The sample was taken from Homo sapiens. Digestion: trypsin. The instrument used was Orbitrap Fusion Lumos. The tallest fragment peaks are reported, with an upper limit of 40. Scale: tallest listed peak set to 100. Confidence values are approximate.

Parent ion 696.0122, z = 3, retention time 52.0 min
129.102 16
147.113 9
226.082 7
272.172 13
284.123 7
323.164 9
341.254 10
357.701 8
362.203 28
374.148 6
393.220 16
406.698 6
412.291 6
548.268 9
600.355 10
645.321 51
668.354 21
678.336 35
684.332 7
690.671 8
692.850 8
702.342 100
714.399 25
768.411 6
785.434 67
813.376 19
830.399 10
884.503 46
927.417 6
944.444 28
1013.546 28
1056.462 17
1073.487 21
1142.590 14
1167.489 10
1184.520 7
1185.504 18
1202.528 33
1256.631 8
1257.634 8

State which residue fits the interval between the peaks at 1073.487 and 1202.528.
With a residue mass of 129.043, glutamate (E) matches the gap of 129.041.

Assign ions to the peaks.
147.113 is y1, 362.203 is y3, 548.268 is y5, 645.321 is y6, 323.164 is y6 2+, 702.342 is y7, 830.399 is y8, 944.444 is y9, 1073.487 is y10, 1202.528 is y11, 341.254 is b3, 412.291 is b4, 600.355 is b6, 714.399 is b7, 357.701 is b7 2+, 785.434 is b8, 393.220 is b8 2+, 884.503 is b9, 1013.546 is b10, 1142.590 is b11, 1256.631 is b12, 692.850 is b13 2+, 129.102 is y1-H2O, 684.332 is y7-H2O, 813.376 is y8-NH3, 406.698 is y8-H2O 2+, 927.417 is y9-NH3, 1056.462 is y10-NH3, 1184.520 is y11-H2O, 1185.504 is y11-NH3, 768.411 is b8-NH3, 284.123 is internal PGE, 374.148 is internal AGMN, 1257.634 is b12 M+1

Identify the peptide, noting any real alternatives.
1) KVIAGMNAVEENQGPGESQK	99%

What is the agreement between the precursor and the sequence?
Referenced to the computed m/z of 696.0126, the error is -0.6 ppm.

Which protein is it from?
DNA (cytosine-5)-methyltransferase 3A (DNMT3A, Q9Y6K1), residues 219 to 238.

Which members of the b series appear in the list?
b3, b4, b6, b7, b8, b9, b10, b11, b12 and b13.

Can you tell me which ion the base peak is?
m/z 702.342 corresponds to y7, i.e. the last 7 residues (GPGESQK), charge 1+.